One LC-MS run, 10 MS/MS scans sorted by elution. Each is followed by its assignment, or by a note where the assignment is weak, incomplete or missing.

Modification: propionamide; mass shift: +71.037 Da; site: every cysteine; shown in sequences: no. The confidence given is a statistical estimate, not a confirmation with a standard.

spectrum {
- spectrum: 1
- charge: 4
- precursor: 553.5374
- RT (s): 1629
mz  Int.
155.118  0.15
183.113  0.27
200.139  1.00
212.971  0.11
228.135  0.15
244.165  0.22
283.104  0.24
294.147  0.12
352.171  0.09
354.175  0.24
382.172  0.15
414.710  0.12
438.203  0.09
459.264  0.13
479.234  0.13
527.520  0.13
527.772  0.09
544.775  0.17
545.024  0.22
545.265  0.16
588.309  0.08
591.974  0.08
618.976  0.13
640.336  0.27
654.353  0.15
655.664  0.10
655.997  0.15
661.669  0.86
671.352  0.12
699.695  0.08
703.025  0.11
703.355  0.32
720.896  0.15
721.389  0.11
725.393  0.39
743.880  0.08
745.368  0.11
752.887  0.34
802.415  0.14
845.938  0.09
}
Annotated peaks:
- 200.139: a2
- 661.669: y17³⁺
- 752.887: y12²⁺
- 703.355: y11²⁺
- 228.135: b2
- 802.415: y13²⁺
- 618.976: y15³⁺
- 459.264: y7²⁺
- 294.147: y2
- 671.352: y11-CH4SO²⁺
- 845.938: b15²⁺
- 743.880: y12-H2O²⁺
- 588.309: y9²⁺
Best match: NLGANHVVTEEELRKPEM(ox)K isolated at M+1
Confidence in the match: 98%
Molecular formula: C93H156N28O32S; Theoretical neutral mass: 2209.1161 Da; Source protein: Enoyl-[acyl-carrier-protein] reductase, mitochondrial (MECR, Q7YS70); Taxon: Bos taurus

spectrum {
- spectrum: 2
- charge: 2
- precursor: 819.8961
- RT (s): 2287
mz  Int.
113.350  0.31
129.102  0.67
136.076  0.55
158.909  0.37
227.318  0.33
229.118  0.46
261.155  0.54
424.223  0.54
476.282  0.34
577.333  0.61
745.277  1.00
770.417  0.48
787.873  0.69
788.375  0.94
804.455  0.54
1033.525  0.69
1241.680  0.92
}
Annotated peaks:
- 1033.525: y9
- 577.333: y5
- 804.455: y7
- 229.118: b2
- 476.282: y4
Best match: IDSAAM(ox)NDNITTSLR isolated at M+1
Confidence in the match: 90%
Molecular formula: C65H112N20O27S; Theoretical neutral mass: 1636.7726 Da; Source protein: Exosome complex exonuclease RRP44 (DIS3, F1N1R4); Taxon: Bos taurus

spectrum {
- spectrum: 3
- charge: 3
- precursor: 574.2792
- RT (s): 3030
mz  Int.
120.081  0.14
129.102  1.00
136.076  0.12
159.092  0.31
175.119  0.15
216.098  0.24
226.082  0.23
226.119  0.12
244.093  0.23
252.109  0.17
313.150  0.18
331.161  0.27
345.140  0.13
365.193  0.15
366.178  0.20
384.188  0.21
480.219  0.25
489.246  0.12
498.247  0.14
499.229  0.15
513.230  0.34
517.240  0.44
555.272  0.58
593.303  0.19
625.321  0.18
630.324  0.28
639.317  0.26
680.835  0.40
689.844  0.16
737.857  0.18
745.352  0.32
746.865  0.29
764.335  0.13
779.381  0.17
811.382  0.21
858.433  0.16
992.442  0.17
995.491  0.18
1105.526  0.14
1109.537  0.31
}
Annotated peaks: no ion series assigned
Best match: not identified

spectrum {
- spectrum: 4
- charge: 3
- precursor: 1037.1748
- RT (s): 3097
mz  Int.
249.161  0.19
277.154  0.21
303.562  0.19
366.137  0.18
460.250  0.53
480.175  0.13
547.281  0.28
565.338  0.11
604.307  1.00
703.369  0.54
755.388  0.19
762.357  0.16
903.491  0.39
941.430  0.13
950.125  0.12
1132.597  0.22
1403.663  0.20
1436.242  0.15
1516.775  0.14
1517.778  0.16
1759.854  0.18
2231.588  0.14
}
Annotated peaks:
- 604.307: y6
- 703.369: y7
- 460.250: y4
- 903.491: y9
- 547.281: y5
- 1132.597: y11
- 277.154: b2
- 1403.663: b12
- 249.161: a2
- 1759.854: b15
- 1517.778: b13 13C
- 762.357: b6
- 1516.775: b13
Best match: IYLEENPEKSEAIQDTDTQSLVGSPSTR isolated at M+2
Confidence in the match: 90%
Molecular formula: C131H211N35O52; Theoretical neutral mass: 3106.4942 Da

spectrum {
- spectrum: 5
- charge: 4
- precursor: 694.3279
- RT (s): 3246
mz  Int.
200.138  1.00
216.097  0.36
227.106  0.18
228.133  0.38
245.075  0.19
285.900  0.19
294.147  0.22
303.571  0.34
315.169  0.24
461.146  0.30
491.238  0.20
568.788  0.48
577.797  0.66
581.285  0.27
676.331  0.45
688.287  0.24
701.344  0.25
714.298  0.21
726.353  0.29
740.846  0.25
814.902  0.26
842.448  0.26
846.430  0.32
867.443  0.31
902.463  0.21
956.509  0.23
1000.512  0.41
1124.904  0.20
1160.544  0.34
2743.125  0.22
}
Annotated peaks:
- 200.138: a2
- 228.133: b2
- 1160.544: y10
- 814.902: y14²⁺
- 701.344: y12²⁺
- 315.169: b3
- 688.287: b6
- 294.147: y2
Best match: NLSDEEISQ(deam)QLNQLNSSHQEAIM(ox)K isolated at M+1
Confidence in the match: 25%
Could also be: NLSDEEISQQ(deam)LNQLNSSHQEAIM(ox)K isolated at M+1 - 25%; NLSDEEISQQLN(deam)QLNSSHQEAIM(ox)K isolated at M+1 - 20%; NLSDEEISQQLNQLNSSHQEAIM(ox)K isolated at M+2 - 10%; something unlisted - 20%
The extra dalton could be deamidation or an isotope peak.
Source protein: COMM domain containing 8 (COMMD8, F1N7D3); Taxon: Bos taurus

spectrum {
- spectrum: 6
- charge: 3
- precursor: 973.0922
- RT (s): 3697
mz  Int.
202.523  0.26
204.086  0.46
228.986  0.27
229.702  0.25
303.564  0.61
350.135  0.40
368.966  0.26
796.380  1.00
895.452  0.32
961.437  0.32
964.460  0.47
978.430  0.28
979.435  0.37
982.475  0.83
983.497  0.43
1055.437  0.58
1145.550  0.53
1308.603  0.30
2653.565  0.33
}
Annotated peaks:
- 1055.437: y9
- 350.135: b3
- 961.437: y16²⁺
Best match: YGEVEMNDGKLYDAYISYSDSPEDR isolated at M+1
Confidence in the match: 60%
Could also be: something unlisted - 40%

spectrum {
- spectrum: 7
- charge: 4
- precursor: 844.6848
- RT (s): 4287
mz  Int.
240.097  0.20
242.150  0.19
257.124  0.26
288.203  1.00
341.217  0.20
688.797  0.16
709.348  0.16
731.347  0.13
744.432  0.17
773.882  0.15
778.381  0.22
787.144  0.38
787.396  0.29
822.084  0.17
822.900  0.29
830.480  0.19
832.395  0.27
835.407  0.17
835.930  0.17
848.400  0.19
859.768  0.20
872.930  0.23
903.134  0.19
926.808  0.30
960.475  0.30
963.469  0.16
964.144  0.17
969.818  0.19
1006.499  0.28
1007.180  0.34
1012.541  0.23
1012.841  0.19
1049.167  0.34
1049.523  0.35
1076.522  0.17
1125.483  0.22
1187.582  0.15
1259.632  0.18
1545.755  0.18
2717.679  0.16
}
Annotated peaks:
- 288.203: y2
- 960.475: y8
- 822.900: y15²⁺
- 832.395: y7
- 341.217: b3
- 859.768: y23³⁺
- 1545.755: y14
- 822.084: y22³⁺
- 709.348: y12²⁺
- 1187.582: y10
Best match: VLQQEAEIDNIHQLVVGATENIKEGNEDIR isolated at M+1
Confidence in the match: 80%
Could also be: VLQQEAEIDN(deam)IHQLVVGATENIKEGNEDIR - 5%; something unlisted - 15%
The extra dalton could be deamidation or an isotope peak.
Source protein: Syntaxin-18 (STX18, A5PJR7); Taxon: Bos taurus

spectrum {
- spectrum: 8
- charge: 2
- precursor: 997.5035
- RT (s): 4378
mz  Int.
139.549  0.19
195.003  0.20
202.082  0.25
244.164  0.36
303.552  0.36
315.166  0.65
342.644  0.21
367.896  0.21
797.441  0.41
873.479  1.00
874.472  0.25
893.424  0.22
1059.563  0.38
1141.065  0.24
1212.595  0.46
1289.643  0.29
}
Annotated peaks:
- 873.479: y7
- 315.166: b3
- 1059.563: y8
- 1289.643: y10
- 202.082: b2
Best match: NSLFGSVETWPW(ox)QVLSK
Confidence in the match: 35%
Could also be: something unlisted - 65%

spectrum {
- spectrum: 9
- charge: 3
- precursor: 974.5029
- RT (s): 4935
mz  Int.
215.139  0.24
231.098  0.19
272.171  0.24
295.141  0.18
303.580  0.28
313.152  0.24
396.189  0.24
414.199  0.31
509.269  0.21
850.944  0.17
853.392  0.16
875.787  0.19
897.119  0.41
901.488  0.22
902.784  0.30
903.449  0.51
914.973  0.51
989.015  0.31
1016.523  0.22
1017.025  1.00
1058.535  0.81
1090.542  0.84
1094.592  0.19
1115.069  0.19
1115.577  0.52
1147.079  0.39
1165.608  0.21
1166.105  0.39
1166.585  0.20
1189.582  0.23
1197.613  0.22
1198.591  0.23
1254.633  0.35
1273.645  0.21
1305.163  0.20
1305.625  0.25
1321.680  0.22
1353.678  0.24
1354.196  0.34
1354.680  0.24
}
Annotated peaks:
- 1017.025: y18²⁺
- 1090.542: y19²⁺
- 1058.535: y19-CH4SO²⁺
- 914.973: y16²⁺
- 1147.079: y20²⁺
- 1254.633: y22²⁺
- 414.199: internal-PTNT
- 902.784: y24³⁺
- 215.139: b2
- 313.152: internal-PTN
- 272.171: y2
- 1353.678: y24²⁺
- 1197.613: y9
- 1321.680: y24-CH4SO²⁺
- 509.269: b5-H2O
- 1305.163: y23²⁺
- 295.141: internal-PTN-H2O
- 850.944: y14²⁺
Best match: TLPTNTLM(ox)GFGAFAALTTFWYATRPR isolated at M+1
Confidence in the match: 90%
Molecular formula: C136H202N34O36S; Theoretical neutral mass: 2919.4742 Da; Source protein: Long-chain-fatty-acid--CoA ligase (ACSL1, A0AAA9TPD6); Taxon: Bos taurus

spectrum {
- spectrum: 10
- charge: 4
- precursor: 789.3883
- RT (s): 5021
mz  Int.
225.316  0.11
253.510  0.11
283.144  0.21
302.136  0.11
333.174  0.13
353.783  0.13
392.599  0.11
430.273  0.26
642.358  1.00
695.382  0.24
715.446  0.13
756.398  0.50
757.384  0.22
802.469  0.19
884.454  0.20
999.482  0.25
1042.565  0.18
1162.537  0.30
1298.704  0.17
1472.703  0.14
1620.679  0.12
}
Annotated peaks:
- 642.358: y6
- 756.398: y7
- 1162.537: y10
- 430.273: y4
- 999.482: y9
- 884.454: y8
- 1472.703: y12
- 302.136: b3
Best match: SVDVTNTTFLLM(ox)AASIYFYDQNPDAALR isolated at M+2
Confidence in the match: 85%
Could also be: something unlisted - 15%
Molecular formula: C141H214N34O46S; Theoretical neutral mass: 3151.5172 Da; Source protein: Coatomer subunit epsilon (COPE, Q28104); Taxon: Bos taurus

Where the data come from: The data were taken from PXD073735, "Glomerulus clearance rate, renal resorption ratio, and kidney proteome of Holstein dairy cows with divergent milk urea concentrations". The sample was obtained from Bos taurus. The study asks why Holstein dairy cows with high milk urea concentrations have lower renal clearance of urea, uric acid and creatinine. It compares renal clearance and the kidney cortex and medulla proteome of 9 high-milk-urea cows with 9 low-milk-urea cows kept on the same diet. Conditions of this sample: strain: German Holstein; material: kidney cortex and medulla; medium: total mixed ration, 15% crude protein. Digestion was done with trypsin. What were the spectra measured on? Q Exactive HF.